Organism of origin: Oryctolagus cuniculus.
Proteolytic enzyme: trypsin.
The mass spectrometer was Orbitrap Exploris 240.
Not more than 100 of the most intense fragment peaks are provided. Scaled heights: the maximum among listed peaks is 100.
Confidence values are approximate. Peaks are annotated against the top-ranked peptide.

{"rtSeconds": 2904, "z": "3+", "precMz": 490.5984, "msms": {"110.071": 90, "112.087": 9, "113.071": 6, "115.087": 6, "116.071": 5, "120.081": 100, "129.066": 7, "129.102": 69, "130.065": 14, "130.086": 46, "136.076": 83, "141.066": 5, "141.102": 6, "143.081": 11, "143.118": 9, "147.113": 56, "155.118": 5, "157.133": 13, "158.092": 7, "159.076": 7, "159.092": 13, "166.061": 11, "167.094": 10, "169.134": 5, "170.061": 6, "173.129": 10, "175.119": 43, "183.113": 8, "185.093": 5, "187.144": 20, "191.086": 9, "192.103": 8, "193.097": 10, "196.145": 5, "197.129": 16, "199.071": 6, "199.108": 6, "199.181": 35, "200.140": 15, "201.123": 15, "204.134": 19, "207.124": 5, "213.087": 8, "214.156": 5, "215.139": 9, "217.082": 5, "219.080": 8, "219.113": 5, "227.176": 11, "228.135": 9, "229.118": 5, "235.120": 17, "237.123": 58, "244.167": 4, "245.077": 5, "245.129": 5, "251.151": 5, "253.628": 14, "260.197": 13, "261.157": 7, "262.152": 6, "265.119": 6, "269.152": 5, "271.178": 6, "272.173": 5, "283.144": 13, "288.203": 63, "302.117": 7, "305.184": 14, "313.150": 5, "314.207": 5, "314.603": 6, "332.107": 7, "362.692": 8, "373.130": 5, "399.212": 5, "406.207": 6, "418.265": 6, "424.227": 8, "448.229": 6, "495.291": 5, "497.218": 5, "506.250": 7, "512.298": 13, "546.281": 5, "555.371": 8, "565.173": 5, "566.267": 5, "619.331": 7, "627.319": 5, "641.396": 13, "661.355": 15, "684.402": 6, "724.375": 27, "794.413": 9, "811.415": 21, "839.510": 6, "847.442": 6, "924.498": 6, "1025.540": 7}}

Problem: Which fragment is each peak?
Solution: 110.071 immonium H; 112.087 immonium R-NH3; 158.092 y1-NH3; 175.119 y1; 199.181 a2; 227.176 b2; 245.129 y2-NH3; 262.152 y2; 314.207 b3; 362.692 y6^2; 399.212 y3; 406.207 y7^2; 512.298 y4; 627.319 y5; 724.375 y6; 811.415 y7; 924.498 y8; 1025.540 y9

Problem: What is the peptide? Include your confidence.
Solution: {"LLSMTLSPDLHSR": "99%"}

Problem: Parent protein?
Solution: Tubulin-specific chaperone D (TBCD, G1SH86), residues 606 to 618.

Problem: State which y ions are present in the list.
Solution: y1, y2, y3, y4, y5, y6, y7, y8 and y9.